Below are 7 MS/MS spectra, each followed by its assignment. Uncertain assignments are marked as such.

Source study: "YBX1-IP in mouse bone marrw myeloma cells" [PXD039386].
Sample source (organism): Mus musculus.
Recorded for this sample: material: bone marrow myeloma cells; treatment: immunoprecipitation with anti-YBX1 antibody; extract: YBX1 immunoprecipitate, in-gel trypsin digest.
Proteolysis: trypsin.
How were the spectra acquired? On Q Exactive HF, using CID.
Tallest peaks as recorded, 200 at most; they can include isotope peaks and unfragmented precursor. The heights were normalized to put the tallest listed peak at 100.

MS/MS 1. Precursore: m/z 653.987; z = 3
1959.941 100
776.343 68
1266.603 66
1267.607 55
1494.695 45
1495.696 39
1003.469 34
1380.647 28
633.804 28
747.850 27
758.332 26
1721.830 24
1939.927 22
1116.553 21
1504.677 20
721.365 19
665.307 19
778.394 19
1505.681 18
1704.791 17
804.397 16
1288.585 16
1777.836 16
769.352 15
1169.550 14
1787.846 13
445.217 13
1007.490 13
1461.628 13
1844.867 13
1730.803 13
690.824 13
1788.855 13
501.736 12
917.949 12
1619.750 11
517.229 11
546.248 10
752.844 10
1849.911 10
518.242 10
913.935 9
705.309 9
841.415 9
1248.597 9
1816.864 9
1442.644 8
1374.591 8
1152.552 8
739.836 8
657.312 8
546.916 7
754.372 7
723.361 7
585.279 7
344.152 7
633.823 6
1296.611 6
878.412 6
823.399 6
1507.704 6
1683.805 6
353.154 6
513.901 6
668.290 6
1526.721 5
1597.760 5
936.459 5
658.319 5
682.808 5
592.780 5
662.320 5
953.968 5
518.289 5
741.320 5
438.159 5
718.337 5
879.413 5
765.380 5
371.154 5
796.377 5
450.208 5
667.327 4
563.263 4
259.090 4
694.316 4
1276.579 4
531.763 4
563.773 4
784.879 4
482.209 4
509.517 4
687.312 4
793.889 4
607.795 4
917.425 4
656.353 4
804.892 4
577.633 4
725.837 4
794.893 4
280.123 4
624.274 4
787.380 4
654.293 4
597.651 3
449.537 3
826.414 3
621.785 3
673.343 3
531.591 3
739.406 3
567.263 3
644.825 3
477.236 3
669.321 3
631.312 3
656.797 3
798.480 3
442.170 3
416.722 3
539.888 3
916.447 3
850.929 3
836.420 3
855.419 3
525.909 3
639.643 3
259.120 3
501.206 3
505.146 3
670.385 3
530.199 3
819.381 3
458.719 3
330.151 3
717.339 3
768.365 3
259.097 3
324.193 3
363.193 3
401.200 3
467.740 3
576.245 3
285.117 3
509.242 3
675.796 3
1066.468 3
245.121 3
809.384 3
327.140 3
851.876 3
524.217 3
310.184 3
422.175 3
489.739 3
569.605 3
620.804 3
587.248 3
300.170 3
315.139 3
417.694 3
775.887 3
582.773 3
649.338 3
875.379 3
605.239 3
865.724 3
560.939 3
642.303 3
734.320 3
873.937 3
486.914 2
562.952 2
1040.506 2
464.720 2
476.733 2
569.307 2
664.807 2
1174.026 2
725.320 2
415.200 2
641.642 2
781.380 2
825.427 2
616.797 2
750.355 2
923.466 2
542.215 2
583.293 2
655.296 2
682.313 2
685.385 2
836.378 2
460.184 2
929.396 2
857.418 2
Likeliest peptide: ATGPKPDSSH[Carbamidomethyl]FISGSASEK (very low)
Ions assigned: 509.24 (b10-H2O 2+), 518.24 (b10 2+), 582.77 (b11-H2O 2+), 649.34 (b7-H2O), 665.31 (y7), 754.37 (b8), 778.39 (y8), 823.40 (b9-H2O), 841.42 (b9), 857.42 (y16-NH3 2+), 1276.58 (y12-NH3), 1526.72 (b15), 1597.76 (b16), 1787.85 (y17), 1788.86 (y17 13C), 1959.94 (p)

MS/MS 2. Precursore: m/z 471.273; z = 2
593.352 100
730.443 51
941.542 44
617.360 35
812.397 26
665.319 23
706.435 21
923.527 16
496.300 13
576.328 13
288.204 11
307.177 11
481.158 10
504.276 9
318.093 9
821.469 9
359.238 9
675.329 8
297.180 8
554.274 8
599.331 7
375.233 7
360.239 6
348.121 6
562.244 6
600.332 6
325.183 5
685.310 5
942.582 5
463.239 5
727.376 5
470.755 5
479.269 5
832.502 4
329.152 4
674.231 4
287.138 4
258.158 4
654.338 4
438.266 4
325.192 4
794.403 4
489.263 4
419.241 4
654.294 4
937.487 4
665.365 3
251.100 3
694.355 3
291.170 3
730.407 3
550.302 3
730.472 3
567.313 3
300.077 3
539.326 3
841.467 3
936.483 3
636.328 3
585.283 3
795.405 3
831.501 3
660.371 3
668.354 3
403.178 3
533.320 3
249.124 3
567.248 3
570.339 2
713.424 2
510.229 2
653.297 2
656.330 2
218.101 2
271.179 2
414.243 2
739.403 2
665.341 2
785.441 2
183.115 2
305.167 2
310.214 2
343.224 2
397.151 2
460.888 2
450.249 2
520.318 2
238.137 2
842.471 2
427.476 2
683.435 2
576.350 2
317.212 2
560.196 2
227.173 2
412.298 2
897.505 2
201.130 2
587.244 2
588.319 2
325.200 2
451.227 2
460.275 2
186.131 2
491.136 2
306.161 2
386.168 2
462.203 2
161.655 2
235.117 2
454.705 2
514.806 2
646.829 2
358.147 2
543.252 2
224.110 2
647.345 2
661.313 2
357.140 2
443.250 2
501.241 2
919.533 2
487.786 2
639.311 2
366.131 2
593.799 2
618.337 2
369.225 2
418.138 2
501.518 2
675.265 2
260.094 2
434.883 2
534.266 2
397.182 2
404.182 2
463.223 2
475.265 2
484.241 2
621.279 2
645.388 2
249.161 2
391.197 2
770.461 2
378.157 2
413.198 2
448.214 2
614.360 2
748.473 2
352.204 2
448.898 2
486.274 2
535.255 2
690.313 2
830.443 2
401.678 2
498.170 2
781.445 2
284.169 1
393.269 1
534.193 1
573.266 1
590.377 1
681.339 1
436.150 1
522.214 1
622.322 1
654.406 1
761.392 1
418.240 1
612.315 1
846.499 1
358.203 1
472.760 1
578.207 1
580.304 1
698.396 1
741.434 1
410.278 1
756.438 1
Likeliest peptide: QT[Dehydrated]ILESIR (moderate)
Ions assigned: 271.18 (y2-NH3), 288.20 (y2), 307.18 (b3-H2O), 310.21 (int T[Dehydrated]IL), 325.18 (b3), 358.20 (y3-NH3), 375.23 (y3), 410.28 (a4), 438.27 (b4), 443.25 (int ILES), 486.27 (y4-H2O), 504.28 (y4), 567.31 (b5), 617.36 (y5), 636.33 (b6-H2O), 654.34 (b6), 713.42 (y6-NH3), 730.44 (y6), 941.54 (p)

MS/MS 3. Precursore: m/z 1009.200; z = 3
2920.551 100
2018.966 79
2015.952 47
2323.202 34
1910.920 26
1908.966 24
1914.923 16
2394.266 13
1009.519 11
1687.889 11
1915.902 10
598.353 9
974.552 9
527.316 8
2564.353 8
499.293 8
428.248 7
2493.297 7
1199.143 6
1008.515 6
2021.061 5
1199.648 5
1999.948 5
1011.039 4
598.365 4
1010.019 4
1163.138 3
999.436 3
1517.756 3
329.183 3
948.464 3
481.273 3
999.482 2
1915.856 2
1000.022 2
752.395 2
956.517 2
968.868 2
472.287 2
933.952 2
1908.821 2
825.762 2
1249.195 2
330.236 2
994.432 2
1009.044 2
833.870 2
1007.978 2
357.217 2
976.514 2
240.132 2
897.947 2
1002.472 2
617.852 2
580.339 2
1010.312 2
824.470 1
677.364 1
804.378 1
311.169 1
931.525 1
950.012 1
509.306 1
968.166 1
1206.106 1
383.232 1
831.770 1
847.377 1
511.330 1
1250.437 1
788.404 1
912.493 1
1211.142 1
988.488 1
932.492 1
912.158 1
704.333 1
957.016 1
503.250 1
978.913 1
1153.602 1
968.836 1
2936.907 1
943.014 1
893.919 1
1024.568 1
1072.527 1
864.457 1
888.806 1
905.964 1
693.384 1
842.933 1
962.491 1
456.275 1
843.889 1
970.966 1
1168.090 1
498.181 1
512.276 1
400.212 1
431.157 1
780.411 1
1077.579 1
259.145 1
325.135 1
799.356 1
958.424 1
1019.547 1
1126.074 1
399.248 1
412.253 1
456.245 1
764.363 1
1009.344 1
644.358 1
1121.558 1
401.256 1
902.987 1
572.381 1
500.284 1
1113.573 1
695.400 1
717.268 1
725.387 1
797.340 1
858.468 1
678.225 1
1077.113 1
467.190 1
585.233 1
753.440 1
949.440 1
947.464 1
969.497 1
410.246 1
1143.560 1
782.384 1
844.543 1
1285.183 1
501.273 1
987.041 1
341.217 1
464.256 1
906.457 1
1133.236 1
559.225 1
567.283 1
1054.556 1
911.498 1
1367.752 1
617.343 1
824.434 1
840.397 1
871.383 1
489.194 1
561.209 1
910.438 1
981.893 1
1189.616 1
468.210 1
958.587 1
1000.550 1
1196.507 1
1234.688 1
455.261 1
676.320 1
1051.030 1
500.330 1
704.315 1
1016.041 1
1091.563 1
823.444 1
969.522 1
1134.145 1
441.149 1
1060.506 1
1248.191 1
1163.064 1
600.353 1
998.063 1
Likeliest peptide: none found

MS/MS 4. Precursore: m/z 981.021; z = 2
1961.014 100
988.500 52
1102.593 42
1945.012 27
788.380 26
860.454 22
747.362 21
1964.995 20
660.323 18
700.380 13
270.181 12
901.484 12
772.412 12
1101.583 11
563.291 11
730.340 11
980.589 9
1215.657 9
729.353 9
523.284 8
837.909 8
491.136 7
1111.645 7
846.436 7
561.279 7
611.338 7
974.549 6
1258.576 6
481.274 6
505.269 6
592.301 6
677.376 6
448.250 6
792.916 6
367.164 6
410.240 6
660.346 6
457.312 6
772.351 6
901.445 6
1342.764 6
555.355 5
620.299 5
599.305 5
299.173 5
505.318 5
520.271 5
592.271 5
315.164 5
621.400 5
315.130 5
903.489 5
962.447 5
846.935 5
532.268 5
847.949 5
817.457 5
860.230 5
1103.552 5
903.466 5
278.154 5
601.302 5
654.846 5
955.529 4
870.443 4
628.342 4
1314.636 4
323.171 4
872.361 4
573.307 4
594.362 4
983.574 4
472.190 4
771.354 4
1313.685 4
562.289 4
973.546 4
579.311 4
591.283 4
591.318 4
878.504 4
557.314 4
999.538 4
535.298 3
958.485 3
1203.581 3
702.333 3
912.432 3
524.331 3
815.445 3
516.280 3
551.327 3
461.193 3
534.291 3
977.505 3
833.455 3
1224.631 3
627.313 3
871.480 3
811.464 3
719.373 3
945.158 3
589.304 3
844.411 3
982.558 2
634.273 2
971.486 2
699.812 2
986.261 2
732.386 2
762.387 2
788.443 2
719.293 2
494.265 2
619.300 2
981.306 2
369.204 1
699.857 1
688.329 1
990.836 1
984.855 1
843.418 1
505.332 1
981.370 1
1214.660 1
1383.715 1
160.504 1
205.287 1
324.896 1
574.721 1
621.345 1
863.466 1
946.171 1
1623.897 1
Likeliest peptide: GVIYEGQLISIQQYGHR (very high)
Molecular formula: C88H137N25O26
Stretches of unproven order: G1-I3, Y4-E5, S10-I11, G15-R17
Ions assigned: 270.18 (b3), 299.17 (int GQL), 315.13 (int EGQ), 369.20 (y3), 505.27 (int VIYE), 532.27 (y4), 534.29 (a5), 562.29 (b5), 591.32 (a6), 601.30 (b6-H2O), 619.30 (b6), 660.32 (y5), 700.38 (y12 2+), 719.37 (a7), 729.35 (b7-H2O), 730.34 (b7-NH3), 747.36 (b7), 771.35 (y6-NH3), 788.38 (y6), 837.91 (y14-NH3 2+), 843.42 (b8-NH3), 846.44 (y14 2+), 846.94 (y14 2+ 13C), 860.45 (b8), 955.53 (b9-H2O), 971.49 (y8-NH3), 973.55 (b9), 988.50 (y8), 1101.58 (y9), 1214.66 (y10)

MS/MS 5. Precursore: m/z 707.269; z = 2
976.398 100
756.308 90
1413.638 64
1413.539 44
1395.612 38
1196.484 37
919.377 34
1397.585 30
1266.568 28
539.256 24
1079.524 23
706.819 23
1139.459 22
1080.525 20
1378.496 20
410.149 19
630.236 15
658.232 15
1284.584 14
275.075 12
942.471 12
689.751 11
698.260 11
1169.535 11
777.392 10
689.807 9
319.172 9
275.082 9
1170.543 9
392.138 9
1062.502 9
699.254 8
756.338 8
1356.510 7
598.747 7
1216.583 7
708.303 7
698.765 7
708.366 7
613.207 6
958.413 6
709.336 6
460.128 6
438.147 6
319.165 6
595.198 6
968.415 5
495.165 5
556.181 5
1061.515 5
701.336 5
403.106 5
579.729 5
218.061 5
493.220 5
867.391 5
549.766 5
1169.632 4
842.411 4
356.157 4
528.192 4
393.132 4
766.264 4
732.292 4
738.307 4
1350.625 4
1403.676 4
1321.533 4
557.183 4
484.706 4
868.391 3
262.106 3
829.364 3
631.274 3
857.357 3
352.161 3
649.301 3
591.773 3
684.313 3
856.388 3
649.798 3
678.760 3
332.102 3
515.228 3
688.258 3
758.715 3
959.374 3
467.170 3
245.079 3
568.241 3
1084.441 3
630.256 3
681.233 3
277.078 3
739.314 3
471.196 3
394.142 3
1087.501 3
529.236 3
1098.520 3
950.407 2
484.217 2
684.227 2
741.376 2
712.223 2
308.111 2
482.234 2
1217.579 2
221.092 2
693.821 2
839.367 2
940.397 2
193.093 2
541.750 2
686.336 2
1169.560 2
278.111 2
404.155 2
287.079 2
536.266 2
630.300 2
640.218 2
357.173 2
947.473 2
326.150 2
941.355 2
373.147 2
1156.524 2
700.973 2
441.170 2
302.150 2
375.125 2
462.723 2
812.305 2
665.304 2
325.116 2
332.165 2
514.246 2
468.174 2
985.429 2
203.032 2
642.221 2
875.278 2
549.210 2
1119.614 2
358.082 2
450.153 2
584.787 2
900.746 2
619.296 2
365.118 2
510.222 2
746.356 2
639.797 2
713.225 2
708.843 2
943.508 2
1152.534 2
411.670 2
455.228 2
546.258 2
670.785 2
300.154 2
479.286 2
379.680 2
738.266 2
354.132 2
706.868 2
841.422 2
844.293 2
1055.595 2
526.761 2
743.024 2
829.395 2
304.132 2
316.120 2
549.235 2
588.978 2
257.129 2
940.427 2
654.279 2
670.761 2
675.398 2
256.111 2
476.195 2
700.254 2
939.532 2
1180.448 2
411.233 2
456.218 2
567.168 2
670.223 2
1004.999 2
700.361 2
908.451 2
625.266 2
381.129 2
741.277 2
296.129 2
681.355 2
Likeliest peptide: GC[Carbamidomethyl]GYGYGC[Carbamidomethyl]GYGSR (very high)
Molecular formula: C58H80N18O20S2
Stretches of unproven order: G7-C8, G11-R13
Ions assigned: 218.06 (b2), 275.08 (b3), 302.15 (y3-NH3), 319.17 (y3), 410.15 (a4), 438.15 (b4), 467.17 (a5), 468.17 (a5 13C), 482.23 (y4), 495.17 (b5), 539.26 (y5), 598.75 (y11 2+), 630.24 (a6), 640.22 (b6-H2O), 658.23 (b6), 678.76 (y12 2+), 698.26 (p-H2O 2+), 698.77 (p-H2O 2+ 13C), 738.31 (y7-H2O), 739.31 (y7-H2O 13C), 756.31 (y7), 875.28 (b8), 919.38 (y8), 959.37 (y9-NH3), 976.40 (y9), 1139.46 (y10), 1196.48 (y11), 1356.51 (y12), 1413.54 (p)

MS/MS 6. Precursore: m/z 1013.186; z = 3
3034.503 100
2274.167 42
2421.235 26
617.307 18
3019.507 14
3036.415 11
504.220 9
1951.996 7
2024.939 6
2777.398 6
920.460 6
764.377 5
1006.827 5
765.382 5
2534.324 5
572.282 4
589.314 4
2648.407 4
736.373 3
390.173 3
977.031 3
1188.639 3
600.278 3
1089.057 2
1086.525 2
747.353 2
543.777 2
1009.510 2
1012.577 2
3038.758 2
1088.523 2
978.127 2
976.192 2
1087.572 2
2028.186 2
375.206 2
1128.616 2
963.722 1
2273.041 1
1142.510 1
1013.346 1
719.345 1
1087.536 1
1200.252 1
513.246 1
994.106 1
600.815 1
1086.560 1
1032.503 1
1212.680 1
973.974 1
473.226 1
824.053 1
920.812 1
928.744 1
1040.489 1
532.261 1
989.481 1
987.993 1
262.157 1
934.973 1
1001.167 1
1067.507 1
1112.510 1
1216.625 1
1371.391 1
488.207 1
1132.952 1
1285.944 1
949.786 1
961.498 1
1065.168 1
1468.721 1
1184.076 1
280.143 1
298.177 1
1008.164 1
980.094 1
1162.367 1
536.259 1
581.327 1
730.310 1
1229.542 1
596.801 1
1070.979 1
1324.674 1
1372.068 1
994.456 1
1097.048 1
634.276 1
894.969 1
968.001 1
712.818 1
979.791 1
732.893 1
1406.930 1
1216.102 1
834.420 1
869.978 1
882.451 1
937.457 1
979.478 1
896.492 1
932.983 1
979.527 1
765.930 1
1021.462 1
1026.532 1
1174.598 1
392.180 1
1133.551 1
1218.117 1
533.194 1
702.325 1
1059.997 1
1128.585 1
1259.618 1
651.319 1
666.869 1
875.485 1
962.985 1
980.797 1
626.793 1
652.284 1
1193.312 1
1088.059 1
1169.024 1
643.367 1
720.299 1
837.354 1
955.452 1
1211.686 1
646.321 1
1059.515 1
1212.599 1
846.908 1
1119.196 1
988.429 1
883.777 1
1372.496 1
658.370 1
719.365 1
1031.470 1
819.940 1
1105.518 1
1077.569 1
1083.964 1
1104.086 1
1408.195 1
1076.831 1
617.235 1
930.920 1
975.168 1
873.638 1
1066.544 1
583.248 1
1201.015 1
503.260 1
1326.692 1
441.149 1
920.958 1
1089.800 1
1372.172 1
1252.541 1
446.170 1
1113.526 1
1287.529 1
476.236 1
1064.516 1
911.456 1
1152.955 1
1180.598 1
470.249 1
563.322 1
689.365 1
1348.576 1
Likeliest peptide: NFQNIFPPSATLH[Carbamidomethyl]LSNIPPSVSEDDLK (very low)
Ions assigned: 375.21 (int NIF), 390.17 (b3), 473.23 (y4-NH3), 503.26 (int FQNI), 504.22 (b4), 543.78 (y10 2+), 589.31 (a5), 600.28 (b5-NH3), 617.31 (b5), 747.35 (b6-NH3), 764.38 (b6), 765.38 (b6 13C), 911.46 (b16-NH3 2+), 961.50 (y17 2+), 968.00 (b17-NH3 2+), 975.17 (y26 3+), 989.48 (y9), 1086.53 (y10), 1087.54 (y10 13C), 1089.06 (y20 2+), 1128.59 (y21-H2O 2+), 1324.67 (y24 2+), 1952.00 (b17), 2274.17 (y21), 2421.24 (y22), 2534.32 (y23)

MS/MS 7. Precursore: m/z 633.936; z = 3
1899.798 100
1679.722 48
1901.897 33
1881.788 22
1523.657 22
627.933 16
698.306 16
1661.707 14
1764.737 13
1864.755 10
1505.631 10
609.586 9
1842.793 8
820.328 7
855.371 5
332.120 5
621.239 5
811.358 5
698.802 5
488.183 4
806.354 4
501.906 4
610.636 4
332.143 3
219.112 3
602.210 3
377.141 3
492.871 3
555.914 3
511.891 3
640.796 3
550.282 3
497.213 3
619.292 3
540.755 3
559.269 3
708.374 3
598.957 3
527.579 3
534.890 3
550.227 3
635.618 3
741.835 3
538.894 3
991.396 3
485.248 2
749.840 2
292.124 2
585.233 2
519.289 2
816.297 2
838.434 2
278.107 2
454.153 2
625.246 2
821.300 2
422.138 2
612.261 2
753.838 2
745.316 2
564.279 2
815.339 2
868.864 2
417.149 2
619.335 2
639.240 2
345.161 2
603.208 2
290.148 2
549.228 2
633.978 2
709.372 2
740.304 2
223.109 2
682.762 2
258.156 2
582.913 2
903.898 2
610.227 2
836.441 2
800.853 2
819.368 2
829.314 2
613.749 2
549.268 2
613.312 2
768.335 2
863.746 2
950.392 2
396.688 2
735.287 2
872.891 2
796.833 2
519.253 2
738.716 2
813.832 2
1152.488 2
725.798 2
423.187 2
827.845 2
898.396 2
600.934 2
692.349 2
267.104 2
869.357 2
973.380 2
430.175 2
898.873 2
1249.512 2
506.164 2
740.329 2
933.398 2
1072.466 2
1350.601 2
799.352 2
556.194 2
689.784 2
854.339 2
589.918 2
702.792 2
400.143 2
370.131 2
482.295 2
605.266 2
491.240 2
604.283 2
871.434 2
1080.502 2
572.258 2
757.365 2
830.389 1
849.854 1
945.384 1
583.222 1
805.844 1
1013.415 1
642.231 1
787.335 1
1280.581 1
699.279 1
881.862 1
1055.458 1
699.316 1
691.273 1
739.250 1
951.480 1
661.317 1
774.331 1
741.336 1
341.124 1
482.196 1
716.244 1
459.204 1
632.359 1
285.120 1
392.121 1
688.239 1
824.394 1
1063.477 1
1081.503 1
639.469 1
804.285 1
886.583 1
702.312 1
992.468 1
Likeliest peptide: GYS[Dehydrated]SQDAEEQDREFEK (low); else GYSS[Dehydrated]QDAEEQDREFEK (low)
These differ only in where the modification sits.
Ions assigned, assuming the first: 285.12 (int S[Dehydrated]SQ), 377.14 (b4), 488.18 (b5-NH3), 540.76 (y8 2+), 605.27 (y9 2+), 627.93 (p-H2O 3+), 640.80 (y10 2+), 689.78 (y11-NH3 2+), 691.27 (b7), 698.31 (y11 2+), 698.80 (y11 2+ 13C), 708.37 (y5), 709.37 (y5 13C), 753.84 (y12-NH3 2+), 796.83 (y13-H2O 2+), 805.84 (y13 2+), 820.33 (b8), 1063.48 (y8-NH3), 1080.50 (y8), 1081.50 (y8 13C), 1280.58 (y10), 1505.63 (y12-H2O), 1523.66 (y12), 1661.71 (y14-H2O), 1679.72 (y14), 1842.79 (y15), 1899.80 (p)